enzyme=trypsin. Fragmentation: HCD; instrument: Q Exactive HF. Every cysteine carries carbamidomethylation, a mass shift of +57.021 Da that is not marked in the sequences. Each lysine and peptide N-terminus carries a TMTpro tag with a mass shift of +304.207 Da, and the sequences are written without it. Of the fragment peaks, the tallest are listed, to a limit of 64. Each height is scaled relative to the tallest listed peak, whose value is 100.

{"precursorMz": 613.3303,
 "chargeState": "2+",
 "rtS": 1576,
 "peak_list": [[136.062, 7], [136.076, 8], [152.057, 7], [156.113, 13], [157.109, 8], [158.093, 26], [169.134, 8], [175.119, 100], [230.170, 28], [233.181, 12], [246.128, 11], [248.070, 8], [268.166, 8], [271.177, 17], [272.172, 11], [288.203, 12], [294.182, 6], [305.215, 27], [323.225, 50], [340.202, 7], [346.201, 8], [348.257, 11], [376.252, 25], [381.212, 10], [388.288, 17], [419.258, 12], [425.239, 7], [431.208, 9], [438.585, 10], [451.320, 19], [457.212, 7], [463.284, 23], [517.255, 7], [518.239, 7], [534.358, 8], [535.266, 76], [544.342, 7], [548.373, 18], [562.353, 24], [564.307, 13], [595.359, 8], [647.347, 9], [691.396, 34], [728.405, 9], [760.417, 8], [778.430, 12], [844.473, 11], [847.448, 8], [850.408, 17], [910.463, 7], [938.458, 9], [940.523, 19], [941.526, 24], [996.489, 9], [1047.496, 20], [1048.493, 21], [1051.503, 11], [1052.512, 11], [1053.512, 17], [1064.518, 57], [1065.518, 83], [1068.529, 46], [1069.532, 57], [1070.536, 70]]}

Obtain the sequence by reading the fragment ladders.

At charge 2+, a precursor m/z of 613.3303 gives a neutral mass of 1224.646 Da.

y series (read from the C-terminus; start 19.018, water plus a proton):
y1 175.119: +156.101 = R
y2 288.203: +113.084 = L/I
y4 535.266: +247.063 = tentatively C(+57.02) + S, order unknown
y 850.408: +315.142 = a stretch that the mass alone does not identify
From: last y ion; to: whole peptide (MH+); difference: 375.25 = A with the terminal +304.21

Here is the b series, read from the N-terminus and starting from a proton (1.007):
b1 376.252: +375.245 = A with the terminal +304.21
b2 463.284: +87.032 = S
b3 562.353: +99.069 = V
b4 691.396: +129.043 = E
b5 778.430: +87.034 = S
b6 938.458: +160.028 = C(+57.02)
Step from the final b ion to the whole peptide (MH+ - H2O): 269.18 = tentatively L/I + R, order unknown

Spectrum assigned to ASVESCIR (calc. 1224.646 Da). The ladders do not distinguish L from I.

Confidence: confident
What each peak is: 175.119 y1; 288.203 y2; 535.266 y4; 850.408 y7; 376.252 b1; 463.284 b2; 562.353 b3; 691.396 b4; 778.430 b5; 938.458 b6; 157.109 y1-H2O; 158.093 y1-NH3; 271.177 y2-NH3; 431.208 y3-NH3; 517.255 y4-H2O; 518.239 y4-NH3; 544.342 b3-H2O; 760.417 b5-H2O; 348.257 a1; 534.358 a3; 910.463 a6; 305.215 intact tag